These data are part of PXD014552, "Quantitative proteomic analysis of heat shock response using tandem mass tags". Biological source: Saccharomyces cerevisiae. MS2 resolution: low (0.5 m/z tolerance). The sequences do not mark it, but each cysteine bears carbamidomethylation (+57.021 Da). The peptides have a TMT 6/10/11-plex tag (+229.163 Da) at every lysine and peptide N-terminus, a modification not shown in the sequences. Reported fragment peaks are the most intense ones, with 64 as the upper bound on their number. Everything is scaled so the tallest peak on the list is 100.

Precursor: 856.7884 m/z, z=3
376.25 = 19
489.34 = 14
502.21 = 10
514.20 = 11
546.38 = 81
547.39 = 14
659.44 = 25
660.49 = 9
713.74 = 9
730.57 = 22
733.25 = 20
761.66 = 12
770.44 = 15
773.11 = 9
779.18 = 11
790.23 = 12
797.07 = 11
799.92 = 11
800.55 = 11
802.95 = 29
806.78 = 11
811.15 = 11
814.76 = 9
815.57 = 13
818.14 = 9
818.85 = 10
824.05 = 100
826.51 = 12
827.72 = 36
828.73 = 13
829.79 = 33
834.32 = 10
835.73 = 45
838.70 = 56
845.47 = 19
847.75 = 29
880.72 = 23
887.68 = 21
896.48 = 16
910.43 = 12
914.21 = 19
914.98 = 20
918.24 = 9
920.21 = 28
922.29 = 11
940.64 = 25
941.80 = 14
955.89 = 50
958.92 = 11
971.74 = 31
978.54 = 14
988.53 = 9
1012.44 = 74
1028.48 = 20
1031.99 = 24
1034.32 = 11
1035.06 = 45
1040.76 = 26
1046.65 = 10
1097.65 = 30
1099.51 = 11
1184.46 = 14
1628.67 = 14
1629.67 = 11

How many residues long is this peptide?
19 amino acid residues.

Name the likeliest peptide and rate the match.
DIFQFGCSSNDQPIAIGLK
Reliability: confident

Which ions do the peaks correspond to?
376.25 y1
489.34 y2
546.38 y3
547.39 y3 isotope
659.44 y4
660.49 y4 isotope
730.57 y5
814.76 b12^2
920.21 b14^2
940.64 y7
941.80 y7 isotope
955.89 b15^2
1012.44 b16^2
1040.76 b17^2
1184.46 b8
1628.67 b12
1629.67 b12 isotope